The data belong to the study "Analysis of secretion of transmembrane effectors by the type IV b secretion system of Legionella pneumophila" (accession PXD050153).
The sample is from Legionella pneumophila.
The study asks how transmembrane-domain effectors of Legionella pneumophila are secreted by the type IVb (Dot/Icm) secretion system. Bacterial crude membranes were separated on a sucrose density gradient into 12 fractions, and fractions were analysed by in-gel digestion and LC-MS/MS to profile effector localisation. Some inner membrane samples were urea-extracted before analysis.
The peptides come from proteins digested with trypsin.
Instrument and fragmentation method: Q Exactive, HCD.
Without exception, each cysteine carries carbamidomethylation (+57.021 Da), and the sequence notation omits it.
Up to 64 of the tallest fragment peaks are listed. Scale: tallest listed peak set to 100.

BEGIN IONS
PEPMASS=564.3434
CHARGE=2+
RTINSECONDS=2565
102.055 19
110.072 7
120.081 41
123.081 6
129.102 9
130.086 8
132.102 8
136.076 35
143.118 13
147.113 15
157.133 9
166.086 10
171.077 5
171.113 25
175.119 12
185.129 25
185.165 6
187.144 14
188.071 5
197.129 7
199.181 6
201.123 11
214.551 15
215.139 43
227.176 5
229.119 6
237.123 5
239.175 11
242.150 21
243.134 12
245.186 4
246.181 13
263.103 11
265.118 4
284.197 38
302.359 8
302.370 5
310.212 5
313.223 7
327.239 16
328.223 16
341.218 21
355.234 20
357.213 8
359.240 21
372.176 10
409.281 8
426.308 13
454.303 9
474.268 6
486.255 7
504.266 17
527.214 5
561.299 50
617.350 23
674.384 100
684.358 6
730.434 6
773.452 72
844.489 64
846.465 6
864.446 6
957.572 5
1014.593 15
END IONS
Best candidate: LGLAVISDALR
ID confidence: very strong
Also possible: none in contention
Elemental formula: C50H90N14O15 | Error: +1.1 ppm | Backbone bonds with an ion: 9 of 10 | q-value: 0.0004 | Stretches of unproven order: A9-L10
Annotation: 143.118 is a2, 157.133 is internal-LA-CO, 171.113 is b2, 175.119 is y1, 185.129 is internal-LA, 201.123 is internal-IS, 242.150 is internal-GLA, 284.197 is b3, 327.239 is a4, 341.218 is internal-GLAV, 355.234 is b4, 359.240 is y3, 426.308 is a5, 454.303 is b5, 474.268 is y4, 561.299 is y5, 674.384 is y6, 773.452 is y7, 844.489 is y8, 957.572 is y9, 1014.593 is y10